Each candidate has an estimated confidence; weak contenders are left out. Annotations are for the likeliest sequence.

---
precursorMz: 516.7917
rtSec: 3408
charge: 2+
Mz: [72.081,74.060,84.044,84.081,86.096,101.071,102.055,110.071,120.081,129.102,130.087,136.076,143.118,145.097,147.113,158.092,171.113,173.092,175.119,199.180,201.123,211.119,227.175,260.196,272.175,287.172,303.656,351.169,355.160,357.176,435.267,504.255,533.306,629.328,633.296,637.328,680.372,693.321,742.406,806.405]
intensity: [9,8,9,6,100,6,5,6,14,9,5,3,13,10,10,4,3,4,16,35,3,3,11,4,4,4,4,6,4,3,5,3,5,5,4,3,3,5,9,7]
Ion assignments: imm. V at 72.081 | imm. Q-NH3 at 84.044 | imm. K-NH3 at 84.081 | imm. L/I at 86.096 | imm. Q at 101.071 | y1-H2O at 129.102 | y1-NH3 at 130.087 | y1 at 147.113 | a2 at 199.180 | b2 at 227.175 | y3-CH4SO at 287.172 | y3 at 351.169 | internal-LDQ at 357.176 | y6-CH4SO at 629.328 | y6 at 693.321 | y7-CH4SO at 742.406 | y7 at 806.405
Suggested sequence: LLLDQVGM(ox)K [almost certain]
PTMs: oxidation on M8
Elemental formula: C45H81N11O14S
Mass error: +0.3 ppm
Explained intensity: 65%
Backbone bonds with an ion: 4 of 8
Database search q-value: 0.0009
From protein: Natural cytotoxicity triggering receptor 3 ligand 1 (NCR3LG1, Q68D85)
Location: 147-155
Organism: Homo sapiens
Neutral mass: 1031.569 Da
Order not fixed by the main ion series: D4-V6, G7-M8

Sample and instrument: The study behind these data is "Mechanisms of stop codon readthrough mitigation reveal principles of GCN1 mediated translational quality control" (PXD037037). Organisms in this study: Caenorhabditis elegans and Homo sapiens. Proteins were subjected to digestion with trypsin. MS instrument: Q Exactive HF | fragmentation: HCD.